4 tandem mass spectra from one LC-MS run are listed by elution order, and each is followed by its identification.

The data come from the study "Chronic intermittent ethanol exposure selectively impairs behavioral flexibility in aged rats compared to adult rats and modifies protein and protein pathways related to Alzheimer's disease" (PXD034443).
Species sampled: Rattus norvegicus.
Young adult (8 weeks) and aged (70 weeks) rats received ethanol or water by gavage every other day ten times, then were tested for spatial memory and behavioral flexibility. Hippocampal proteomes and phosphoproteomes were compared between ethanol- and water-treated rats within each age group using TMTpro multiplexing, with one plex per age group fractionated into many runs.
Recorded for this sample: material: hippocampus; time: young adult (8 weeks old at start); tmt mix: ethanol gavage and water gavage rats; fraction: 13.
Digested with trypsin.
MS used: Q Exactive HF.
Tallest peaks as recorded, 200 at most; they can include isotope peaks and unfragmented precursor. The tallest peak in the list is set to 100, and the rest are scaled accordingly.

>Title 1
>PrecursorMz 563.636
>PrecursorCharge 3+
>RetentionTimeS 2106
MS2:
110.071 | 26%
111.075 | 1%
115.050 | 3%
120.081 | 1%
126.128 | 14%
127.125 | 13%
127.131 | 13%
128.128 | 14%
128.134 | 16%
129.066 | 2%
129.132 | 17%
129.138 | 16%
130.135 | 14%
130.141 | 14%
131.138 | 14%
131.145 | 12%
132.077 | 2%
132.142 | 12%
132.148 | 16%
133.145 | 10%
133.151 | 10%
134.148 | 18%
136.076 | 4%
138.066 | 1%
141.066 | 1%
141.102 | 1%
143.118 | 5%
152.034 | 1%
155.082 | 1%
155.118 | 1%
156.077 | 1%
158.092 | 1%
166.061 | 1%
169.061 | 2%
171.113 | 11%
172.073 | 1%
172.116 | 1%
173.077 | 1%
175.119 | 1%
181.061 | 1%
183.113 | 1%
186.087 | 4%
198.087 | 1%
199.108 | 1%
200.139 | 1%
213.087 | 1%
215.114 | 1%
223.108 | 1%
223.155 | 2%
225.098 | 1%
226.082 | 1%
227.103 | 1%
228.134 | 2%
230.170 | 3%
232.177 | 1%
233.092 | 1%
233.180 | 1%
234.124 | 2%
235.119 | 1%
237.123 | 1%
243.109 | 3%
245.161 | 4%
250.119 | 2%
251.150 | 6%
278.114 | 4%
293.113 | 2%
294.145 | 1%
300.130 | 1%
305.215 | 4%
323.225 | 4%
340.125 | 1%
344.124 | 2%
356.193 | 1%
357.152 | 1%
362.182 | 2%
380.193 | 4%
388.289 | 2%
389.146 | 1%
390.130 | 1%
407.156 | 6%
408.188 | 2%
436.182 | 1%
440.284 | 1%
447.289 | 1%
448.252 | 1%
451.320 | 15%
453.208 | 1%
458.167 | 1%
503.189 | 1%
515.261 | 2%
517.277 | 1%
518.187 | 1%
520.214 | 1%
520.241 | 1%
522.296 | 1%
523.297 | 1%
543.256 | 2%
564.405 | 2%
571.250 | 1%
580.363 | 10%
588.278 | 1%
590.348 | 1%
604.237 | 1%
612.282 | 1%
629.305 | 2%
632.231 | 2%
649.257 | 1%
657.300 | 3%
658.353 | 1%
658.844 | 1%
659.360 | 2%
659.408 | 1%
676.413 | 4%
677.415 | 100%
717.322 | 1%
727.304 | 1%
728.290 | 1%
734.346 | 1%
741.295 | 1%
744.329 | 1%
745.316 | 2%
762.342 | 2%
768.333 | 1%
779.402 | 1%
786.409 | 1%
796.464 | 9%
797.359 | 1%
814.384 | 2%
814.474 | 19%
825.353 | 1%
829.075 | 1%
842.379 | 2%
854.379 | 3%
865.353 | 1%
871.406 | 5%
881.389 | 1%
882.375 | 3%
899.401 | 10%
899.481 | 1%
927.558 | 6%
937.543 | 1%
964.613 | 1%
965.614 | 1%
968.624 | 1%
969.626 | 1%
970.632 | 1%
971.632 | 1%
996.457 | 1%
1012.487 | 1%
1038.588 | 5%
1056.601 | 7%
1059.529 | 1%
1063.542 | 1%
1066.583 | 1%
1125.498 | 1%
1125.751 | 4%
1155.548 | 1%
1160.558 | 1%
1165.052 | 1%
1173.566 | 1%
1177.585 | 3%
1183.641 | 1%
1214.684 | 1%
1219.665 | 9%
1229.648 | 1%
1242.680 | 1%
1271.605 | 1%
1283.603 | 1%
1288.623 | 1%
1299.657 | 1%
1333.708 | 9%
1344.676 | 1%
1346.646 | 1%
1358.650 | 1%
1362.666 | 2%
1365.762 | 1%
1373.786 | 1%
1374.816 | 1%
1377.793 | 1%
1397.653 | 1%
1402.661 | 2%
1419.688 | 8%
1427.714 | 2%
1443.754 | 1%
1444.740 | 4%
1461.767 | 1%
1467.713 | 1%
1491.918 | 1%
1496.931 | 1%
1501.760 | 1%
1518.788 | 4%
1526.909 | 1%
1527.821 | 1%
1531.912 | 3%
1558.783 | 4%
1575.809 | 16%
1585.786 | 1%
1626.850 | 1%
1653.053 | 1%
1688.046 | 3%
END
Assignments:
451.320: y1 +K(tmtpro)
580.363: y2 +E
677.415: y3 +P
814.474: y4 +H
927.558: y5 +L
1056.601: y6 +E
1219.665: y7 +Y
1333.708: y8 +N
1461.767: y9 +Q
1518.788: y10 +G
1575.809: y11 +G
171.113: b2 +LG
228.134: b3 +G
356.193: b4 +Q
762.342: b7 +NYE
1012.487: b9 +LH
659.408: y3-18
796.464: y4-18
1038.588: y6-18
658.353: y8-18^2
658.844: y8-17^2
1443.754: y9-18
1444.740: y9-17
1501.760: y10-17
1558.783: y11-17
779.402: y11-18^2
453.208: b5-17
744.329: b7-18
745.316: b7-17
143.118: a2
200.139: a3
734.346: a7
115.050: int(GG)
158.092: int(GQ-28)
186.087: int(GQ)
199.108: int(PE-28)
215.114: int(QN-28)
223.155: int(LH-28)
227.103: int(PE)
235.119: int(HP)
243.109: int(QN)
250.119: int(NY-28)
251.150: int(LH)
278.114: int(NY)
293.113: int(YE)
300.130: int(GQN)
357.152: int(GGQN)
362.182: int(ELH-18)
380.193: int(ELH)
389.146: int(NYE-18)
407.156: int(NYE)
520.241: int(NYEL)
543.256: int(YELH)
110.071: H immonium
136.076: Y immonium
305.215: tag ion
126.128: reporter
127.125: reporter
127.131: reporter
128.128: reporter
128.134: reporter
129.132: reporter
129.138: reporter
130.135: reporter
130.141: reporter
131.138: reporter
131.145: reporter
132.142: reporter
132.148: reporter
133.145: reporter
133.151: reporter
134.148: reporter
111.075: H immonium+i
172.116: b2+i
Candidate: LGGQNYELHPEK(tmtpro) [confident]
Intensity explained: 77%; Precursor neutral mass: 1687.886 Da

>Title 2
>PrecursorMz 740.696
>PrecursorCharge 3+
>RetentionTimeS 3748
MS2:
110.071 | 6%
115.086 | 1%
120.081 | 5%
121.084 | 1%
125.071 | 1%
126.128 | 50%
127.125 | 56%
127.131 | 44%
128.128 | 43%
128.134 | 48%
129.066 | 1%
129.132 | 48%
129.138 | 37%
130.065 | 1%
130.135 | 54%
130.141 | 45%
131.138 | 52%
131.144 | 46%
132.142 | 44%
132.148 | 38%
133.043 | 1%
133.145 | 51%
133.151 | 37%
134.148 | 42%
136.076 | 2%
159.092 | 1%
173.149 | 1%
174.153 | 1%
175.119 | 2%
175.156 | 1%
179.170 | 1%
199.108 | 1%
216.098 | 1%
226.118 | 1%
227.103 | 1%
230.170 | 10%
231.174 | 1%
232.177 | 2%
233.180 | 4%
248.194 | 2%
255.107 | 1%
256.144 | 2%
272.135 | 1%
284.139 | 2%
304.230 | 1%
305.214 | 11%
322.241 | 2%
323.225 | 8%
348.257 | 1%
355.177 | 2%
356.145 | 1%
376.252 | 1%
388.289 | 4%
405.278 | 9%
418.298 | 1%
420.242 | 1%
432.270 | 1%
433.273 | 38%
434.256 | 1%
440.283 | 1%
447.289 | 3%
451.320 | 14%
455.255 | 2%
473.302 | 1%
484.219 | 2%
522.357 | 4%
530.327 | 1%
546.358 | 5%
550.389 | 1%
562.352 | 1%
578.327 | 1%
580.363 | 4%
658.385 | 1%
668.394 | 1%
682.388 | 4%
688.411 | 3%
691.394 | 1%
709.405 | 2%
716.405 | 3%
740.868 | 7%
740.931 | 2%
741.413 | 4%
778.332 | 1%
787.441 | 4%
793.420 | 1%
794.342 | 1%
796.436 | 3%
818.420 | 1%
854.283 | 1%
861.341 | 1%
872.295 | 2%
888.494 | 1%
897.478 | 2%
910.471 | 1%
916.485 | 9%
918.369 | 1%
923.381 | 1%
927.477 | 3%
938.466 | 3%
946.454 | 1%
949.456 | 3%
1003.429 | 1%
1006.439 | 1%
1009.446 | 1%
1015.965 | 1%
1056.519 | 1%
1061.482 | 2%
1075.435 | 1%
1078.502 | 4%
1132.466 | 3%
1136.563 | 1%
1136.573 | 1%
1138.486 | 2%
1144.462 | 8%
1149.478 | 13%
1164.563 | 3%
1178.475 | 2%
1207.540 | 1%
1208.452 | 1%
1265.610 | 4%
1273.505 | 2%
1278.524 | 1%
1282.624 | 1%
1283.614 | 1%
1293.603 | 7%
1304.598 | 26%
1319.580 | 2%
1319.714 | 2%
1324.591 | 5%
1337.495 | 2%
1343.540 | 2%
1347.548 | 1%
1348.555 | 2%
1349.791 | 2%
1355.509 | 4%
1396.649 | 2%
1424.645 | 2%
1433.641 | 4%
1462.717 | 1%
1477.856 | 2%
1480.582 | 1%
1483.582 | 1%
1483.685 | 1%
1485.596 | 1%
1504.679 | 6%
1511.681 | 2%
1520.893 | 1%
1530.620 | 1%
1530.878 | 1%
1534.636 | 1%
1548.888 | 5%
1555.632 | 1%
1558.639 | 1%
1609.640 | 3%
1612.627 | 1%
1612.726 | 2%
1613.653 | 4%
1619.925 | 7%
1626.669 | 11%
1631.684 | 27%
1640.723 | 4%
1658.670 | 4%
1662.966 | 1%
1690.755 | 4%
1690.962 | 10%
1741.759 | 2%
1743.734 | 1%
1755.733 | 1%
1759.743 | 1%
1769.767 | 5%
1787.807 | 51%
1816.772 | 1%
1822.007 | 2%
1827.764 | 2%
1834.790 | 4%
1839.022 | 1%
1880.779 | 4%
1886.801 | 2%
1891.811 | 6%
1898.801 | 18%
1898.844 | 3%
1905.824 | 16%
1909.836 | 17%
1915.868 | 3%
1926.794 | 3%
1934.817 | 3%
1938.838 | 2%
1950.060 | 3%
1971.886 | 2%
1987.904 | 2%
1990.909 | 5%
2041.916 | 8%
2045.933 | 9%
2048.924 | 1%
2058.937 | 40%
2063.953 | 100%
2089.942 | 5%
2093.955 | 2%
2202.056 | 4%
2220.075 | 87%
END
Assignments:
451.320: y1 +K(tmtpro)
580.363: y2 +E
709.405: y3 +E
796.436: y4 +S
927.477: y5 +M
1056.519: y6 +E
1207.540: y7 +E(na)
1304.598: y8 +P
1433.641: y9 +E
1504.679: y10 +A
1690.755: y11 +W
1787.807: y12 +P
433.273: b1 +(tmtpro)-Q
530.327: b2 +P
716.405: b3 +W
787.441: b4 +A
916.485: b5 +E
1164.563: b7 +PE(na)
1293.603: b8 +E
1424.645: b9 +M
1511.681: b10 +S
1640.723: b11 +E
1769.767: b12 +E
562.352: y2-18
691.394: y3-18
405.278: a1
688.411: a3
888.494: a5
1136.563: a7
1265.610: a8
1396.649: a9
1483.685: a10
1612.726: a11
1741.759: a12
2220.075: parent
355.177: int(PWA)
484.219: int(PWAE)
159.092: W immonium
305.214: tag ion
126.128: reporter
127.125: reporter
127.131: reporter
128.128: reporter
128.134: reporter
129.132: reporter
129.138: reporter
130.135: reporter
130.141: reporter
131.138: reporter
131.144: reporter
132.142: reporter
132.148: reporter
133.145: reporter
133.151: reporter
134.148: reporter
Candidate: (tmtpro)-QPWAEPEEMSEEK(tmtpro) plus a sodium ion in place of a proton (+21.982 Da), site not determined [fairly confident]
Precursor neutral mass: 2219.066 Da

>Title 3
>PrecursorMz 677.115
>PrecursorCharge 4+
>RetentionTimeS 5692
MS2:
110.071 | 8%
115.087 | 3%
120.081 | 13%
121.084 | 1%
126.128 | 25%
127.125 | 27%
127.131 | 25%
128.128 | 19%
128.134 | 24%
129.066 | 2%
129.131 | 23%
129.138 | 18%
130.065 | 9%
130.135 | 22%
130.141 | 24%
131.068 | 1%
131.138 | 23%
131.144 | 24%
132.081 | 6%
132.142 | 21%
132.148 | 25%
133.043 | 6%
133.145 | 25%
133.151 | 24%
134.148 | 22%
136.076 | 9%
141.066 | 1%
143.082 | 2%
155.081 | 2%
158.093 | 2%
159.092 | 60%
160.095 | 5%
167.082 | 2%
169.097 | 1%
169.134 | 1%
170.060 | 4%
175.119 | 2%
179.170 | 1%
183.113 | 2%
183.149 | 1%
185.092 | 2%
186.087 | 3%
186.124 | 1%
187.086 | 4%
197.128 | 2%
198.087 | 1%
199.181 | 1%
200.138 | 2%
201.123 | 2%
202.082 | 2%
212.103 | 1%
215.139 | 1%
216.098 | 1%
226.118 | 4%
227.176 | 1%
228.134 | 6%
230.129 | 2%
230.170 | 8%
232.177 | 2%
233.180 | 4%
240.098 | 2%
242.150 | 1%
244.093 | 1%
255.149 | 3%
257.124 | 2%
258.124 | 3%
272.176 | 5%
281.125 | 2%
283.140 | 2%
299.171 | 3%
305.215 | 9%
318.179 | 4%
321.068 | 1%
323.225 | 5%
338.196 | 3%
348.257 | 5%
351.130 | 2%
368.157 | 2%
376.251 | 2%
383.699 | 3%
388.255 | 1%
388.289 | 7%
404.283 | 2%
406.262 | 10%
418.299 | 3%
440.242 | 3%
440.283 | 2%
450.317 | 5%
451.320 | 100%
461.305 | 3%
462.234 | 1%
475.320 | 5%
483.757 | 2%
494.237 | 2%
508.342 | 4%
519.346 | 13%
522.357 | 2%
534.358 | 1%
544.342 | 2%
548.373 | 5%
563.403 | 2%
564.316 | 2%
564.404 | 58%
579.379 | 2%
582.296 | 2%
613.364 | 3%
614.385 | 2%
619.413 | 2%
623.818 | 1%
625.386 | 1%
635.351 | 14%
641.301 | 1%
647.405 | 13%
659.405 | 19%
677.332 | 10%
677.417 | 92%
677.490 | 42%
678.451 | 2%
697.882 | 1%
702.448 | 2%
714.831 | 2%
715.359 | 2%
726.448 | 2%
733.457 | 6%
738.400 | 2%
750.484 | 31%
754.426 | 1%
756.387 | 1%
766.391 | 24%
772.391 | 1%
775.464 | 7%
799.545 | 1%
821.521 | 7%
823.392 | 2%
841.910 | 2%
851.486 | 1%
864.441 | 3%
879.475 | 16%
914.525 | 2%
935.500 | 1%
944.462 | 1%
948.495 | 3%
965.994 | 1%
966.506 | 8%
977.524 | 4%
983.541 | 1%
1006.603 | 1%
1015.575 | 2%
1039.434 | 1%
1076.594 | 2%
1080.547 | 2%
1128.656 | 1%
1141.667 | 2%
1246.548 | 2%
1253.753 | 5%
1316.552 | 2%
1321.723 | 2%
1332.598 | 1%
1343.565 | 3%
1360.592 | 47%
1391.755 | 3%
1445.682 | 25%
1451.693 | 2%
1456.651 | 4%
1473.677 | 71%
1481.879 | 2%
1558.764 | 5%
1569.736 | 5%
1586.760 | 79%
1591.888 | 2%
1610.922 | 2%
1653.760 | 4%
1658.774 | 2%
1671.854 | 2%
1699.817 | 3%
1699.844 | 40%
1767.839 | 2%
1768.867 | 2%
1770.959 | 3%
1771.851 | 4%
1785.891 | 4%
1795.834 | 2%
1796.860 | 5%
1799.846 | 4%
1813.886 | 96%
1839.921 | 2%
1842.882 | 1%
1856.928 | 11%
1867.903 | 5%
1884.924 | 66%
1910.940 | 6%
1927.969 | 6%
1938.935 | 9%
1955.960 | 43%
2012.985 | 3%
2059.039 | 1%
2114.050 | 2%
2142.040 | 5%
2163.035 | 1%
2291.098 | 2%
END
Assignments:
451.320: y1 +K(tmtpro)
564.404: y2 +L
750.484: y3 +W
821.521: y4 +A
1006.603: y6 +NA
1610.922: y11
1770.959: y12 +C(cam)
965.994: y13^2 +C(cam)
2059.039: y14 +Q
406.262: b1 +(tmtpro)-T
519.346: b2 +I
647.405: b3 +Q
775.464: b4 +Q
935.500: b5 +C(cam)
1246.548: b7 +C(cam)E(na)
1360.592: b8 +N
1473.677: b9 +I
1586.760: b10 +L
1699.844: b11 +L
1813.886: b12 +N
1884.924: b13 +A
1955.960: b14 +A
2142.040: b15 +W
733.457: y3-17
1343.565: b8-17
1456.651: b9-17
1569.736: b10-17
1796.860: b12-17
1867.903: b13-17
1938.935: b14-17
619.413: a3
1332.598: a8
1445.682: a9
1558.764: a10
1671.854: a11
1785.891: a12
1856.928: a13
1927.969: a14
2114.050: a15
115.087: int(AA-28)
143.082: int(AA)
158.093: int(NA-28)
186.087: int(NA)
199.181: int(IL-28)
200.138: int(NI-28)
227.176: int(IL)
228.134: int(NI)
230.129: int(AW-28)
242.150: int(IQ)
257.124: int(QQ)
258.124: int(AW)
299.171: int(LNA)
321.068: int(C(cam)C(cam))
133.043: C(cam) immonium
159.092: W immonium
305.215: tag ion
126.128: reporter
127.125: reporter
127.131: reporter
128.128: reporter
128.134: reporter
129.131: reporter
129.138: reporter
130.135: reporter
130.141: reporter
131.138: reporter
131.144: reporter
132.142: reporter
132.148: reporter
133.145: reporter
133.151: reporter
134.148: reporter
160.095: W immonium+i
Candidate: (tmtpro)-TIQQC(cam)C(cam)ENILLNAAWLK(tmtpro) with a sodium ion in place of a proton (+21.982 Da) (unlocalised) [fairly confident]
Precursor neutral mass: 2704.431 Da

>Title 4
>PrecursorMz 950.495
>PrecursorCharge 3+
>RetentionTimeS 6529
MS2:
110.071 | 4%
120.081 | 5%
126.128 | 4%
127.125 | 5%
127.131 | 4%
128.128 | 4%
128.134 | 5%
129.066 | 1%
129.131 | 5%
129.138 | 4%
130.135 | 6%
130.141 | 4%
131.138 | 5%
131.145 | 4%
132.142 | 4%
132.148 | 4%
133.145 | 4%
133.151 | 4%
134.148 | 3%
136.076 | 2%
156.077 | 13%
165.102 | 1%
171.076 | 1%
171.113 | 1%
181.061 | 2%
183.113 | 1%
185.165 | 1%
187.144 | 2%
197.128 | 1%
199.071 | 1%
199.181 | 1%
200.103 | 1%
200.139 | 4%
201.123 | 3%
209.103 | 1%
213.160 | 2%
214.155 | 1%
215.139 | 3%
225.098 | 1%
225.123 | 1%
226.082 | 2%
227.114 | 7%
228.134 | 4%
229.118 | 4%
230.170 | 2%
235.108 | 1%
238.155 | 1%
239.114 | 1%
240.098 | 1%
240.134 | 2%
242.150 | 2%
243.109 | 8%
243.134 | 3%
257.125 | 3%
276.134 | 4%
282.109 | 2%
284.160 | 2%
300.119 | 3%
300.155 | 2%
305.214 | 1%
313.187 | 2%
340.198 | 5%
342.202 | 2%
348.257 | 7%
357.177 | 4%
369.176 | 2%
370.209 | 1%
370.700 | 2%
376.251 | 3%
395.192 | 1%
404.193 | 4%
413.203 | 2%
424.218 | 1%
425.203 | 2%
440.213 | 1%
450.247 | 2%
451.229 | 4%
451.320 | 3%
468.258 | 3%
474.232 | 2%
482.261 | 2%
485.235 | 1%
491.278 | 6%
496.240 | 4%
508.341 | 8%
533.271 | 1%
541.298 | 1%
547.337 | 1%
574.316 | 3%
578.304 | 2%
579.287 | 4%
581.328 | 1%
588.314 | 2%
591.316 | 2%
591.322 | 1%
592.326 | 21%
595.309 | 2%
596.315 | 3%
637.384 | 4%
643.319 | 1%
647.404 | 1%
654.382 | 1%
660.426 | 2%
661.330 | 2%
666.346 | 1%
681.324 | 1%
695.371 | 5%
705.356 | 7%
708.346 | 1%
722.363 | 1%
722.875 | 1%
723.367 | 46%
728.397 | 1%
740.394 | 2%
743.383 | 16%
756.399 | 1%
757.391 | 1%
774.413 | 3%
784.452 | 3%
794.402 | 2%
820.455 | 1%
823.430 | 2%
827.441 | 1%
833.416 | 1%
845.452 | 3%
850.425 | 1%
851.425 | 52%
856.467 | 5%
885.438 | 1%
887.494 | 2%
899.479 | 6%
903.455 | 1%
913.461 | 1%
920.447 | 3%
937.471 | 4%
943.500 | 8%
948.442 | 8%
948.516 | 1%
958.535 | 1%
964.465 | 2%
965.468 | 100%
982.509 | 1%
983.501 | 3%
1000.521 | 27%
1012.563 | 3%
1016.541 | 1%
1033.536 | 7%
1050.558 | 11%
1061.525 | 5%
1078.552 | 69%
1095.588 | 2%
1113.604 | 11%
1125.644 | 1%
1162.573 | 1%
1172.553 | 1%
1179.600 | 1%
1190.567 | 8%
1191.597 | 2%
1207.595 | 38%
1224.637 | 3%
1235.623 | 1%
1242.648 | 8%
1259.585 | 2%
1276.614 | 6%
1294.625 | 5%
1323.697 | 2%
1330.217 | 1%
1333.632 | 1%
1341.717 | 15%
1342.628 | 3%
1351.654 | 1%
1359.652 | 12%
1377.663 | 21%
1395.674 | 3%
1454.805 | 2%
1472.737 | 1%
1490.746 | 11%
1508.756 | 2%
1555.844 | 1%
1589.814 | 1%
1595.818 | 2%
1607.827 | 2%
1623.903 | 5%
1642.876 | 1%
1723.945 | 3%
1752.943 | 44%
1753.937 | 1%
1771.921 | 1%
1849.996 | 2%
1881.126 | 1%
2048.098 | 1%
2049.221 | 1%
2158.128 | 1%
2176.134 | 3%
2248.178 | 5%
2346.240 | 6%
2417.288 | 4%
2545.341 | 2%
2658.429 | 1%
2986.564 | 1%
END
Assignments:
156.077: y1 +H
227.114: y2 +A
340.198: y3 +L
468.258: y4 +Q
596.315: y5 +Q
743.383: y6 +F
856.467: y7 +I
943.500: y8 +S
1000.521: y9 +G
1113.604: y10 +L
1242.648: y11 +E
1341.717: y12 +V
1454.805: y13 +I
1555.844: y14 +T
1642.876: y15 +S
1771.921: y16 +E
376.251: b1 +(tmtpro)-A
491.278: b2 +D
592.326: b3 +T
723.367: b4 +M
851.425: b5 +Q
965.468: b6 +N
1078.552: b7 +I
1207.595: b8 +E
1294.625: b9 +S
1395.674: b10 +T
1508.756: b11 +I
1607.827: b12 +V
209.103: y2-18
450.247: y4-18
451.229: y4-17
579.287: y5-17
982.509: y9-18
983.501: y9-17
1095.588: y10-18
1224.637: y11-18
1323.697: y12-18
574.316: b3-18
705.356: b4-18
833.416: b5-18
948.442: b6-17
1061.525: b7-17
1190.567: b8-17
1276.614: b9-18
1377.663: b10-18
1490.746: b11-18
1589.814: b12-18
348.257: a1
695.371: a4
823.430: a5
937.471: a6
1050.558: a7
1179.600: a8
171.113: int(LG)
183.113: int(SI-18)
185.165: int(IV-28)
187.144: int(TI-28)
197.128: int(TI-18)
200.139: int(NI-28)
201.123: int(SI)
213.160: int(IV)
214.155: int(QL-28)
215.139: int(TI)
225.123: int(IE-18)
228.134: int(NI)
229.118: int(VE)
242.150: int(QL)
243.109: int(QN)
243.134: int(IE)
257.125: int(QQ)
276.134: int(FQ)
300.155: int(ELG)
313.187: int(QLA)
342.202: int(IVE)
357.177: int(NIE)
370.209: int(QQL)
404.193: int(FQQ)
485.235: int(QNIE)
110.071: H immonium
120.081: F immonium
305.214: tag ion
126.128: reporter
127.125: reporter
127.131: reporter
128.128: reporter
128.134: reporter
129.131: reporter
129.138: reporter
130.135: reporter
130.141: reporter
131.138: reporter
131.145: reporter
132.142: reporter
132.148: reporter
133.145: reporter
133.151: reporter
134.148: reporter
Candidate: (tmtpro)-ADTMQNIESTIVELGSIFQQLAH [confident]
Intensity explained: 75%; Precursor neutral mass: 2848.463 Da